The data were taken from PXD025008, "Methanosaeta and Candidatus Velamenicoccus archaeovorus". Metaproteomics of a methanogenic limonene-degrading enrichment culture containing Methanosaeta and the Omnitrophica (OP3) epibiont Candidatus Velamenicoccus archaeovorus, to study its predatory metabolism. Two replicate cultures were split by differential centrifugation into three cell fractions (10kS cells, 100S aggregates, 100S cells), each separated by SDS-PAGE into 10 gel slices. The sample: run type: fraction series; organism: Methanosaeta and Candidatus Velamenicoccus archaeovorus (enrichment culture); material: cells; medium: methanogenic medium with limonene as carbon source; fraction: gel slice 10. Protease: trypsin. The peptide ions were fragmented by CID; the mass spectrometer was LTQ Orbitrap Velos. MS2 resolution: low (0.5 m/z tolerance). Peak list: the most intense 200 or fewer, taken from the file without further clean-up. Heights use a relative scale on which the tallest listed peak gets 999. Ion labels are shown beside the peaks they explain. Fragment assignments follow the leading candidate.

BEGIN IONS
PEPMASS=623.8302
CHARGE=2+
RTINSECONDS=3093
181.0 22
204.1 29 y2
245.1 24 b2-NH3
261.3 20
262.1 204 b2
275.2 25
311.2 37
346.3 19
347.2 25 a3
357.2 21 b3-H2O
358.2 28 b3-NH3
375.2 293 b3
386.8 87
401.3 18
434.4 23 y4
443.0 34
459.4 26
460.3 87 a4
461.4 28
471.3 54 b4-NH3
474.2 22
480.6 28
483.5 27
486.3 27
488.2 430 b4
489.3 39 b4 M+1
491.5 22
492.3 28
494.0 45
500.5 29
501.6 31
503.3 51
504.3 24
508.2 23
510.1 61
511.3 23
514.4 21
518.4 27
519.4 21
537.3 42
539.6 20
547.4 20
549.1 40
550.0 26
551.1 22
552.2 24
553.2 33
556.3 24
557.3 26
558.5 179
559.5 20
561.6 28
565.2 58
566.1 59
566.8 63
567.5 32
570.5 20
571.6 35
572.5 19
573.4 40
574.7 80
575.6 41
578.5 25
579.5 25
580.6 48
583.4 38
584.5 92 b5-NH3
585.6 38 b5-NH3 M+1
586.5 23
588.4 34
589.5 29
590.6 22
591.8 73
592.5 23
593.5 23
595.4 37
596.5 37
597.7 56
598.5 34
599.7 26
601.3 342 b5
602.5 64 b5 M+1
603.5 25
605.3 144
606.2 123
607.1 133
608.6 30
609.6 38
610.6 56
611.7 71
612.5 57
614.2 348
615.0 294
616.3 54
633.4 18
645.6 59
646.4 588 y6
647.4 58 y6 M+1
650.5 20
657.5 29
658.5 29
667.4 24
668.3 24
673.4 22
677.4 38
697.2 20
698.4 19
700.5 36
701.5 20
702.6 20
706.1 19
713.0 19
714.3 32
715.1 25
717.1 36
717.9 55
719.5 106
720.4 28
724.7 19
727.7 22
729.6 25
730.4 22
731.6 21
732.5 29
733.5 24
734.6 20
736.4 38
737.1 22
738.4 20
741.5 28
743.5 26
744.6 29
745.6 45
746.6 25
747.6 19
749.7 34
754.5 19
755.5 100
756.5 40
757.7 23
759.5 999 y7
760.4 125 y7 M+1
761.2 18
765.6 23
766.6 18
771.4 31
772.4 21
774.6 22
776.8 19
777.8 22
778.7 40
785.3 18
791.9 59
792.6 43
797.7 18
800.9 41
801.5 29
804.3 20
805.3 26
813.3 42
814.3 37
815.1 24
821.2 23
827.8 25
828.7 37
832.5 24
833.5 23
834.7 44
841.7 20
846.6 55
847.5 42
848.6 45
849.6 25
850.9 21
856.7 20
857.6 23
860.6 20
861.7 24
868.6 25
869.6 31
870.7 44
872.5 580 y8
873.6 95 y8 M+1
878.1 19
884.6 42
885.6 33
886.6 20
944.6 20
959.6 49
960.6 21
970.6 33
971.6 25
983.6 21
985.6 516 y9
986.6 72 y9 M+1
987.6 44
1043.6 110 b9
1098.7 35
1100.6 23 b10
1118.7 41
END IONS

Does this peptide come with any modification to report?
Yes. What should be reported: oxidation on M2.

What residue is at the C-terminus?
Lysine (K).

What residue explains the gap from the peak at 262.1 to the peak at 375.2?
The difference is 113.1, which corresponds to leucine or isoleucine (L/I), residue mass 113.1.

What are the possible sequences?
1) NM(ox)LILPDMVGK, near certain, 99%